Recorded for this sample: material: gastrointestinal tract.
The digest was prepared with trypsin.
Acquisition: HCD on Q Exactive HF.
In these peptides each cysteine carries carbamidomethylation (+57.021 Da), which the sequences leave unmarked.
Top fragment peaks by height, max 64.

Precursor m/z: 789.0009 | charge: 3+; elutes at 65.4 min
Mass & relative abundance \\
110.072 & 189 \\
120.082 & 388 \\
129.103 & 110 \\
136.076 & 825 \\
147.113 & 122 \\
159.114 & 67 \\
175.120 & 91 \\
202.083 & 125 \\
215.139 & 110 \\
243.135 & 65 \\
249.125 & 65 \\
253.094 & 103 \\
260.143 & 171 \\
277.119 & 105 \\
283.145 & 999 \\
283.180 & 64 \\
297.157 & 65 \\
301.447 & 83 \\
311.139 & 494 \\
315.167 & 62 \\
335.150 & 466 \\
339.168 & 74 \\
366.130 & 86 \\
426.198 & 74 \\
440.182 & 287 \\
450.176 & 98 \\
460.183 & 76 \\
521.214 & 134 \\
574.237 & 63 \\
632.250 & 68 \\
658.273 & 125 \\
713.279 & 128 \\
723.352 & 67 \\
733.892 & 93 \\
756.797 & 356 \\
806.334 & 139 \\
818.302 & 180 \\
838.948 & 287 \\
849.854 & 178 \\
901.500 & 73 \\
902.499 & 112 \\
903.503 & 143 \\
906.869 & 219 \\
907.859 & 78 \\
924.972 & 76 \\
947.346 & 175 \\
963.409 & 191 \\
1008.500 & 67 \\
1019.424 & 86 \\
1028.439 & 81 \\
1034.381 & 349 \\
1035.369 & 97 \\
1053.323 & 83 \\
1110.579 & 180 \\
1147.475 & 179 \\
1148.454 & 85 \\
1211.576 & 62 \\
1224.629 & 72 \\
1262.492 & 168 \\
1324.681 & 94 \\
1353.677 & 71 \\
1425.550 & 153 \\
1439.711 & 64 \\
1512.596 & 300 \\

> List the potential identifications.
  YFELNSVSYDLSECHADCR, near certain

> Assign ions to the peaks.
y1 175.120; y2 335.150; y3 450.176; y4 521.214; y5 658.273; y6 818.302; y7 947.346; y8 1034.381; y9 1147.475; y9(2+) 574.237; y10 1262.492; y11 1425.550; y11(2+) 713.279; y12 1512.596; y12(2+) 756.797; y13(2+) 806.334; y14(2+) 849.854; y15(2+) 906.869; y16(2+) 963.409; b2 311.139; b3 440.182; y17-NH3(2+) 1019.424; a2 283.145; internal NS 202.083; internal EL-CO 215.139; internal EL 243.135; internal FE-CO 249.125; internal FE 277.119; internal LNS-H2O 297.157; internal LNS 315.167; internal SYD 366.130; immonium H 110.072; immonium F 120.082; immonium Y 136.076

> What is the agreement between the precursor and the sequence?
By calculation the m/z is 789.0002, which means an error of +0.9 ppm.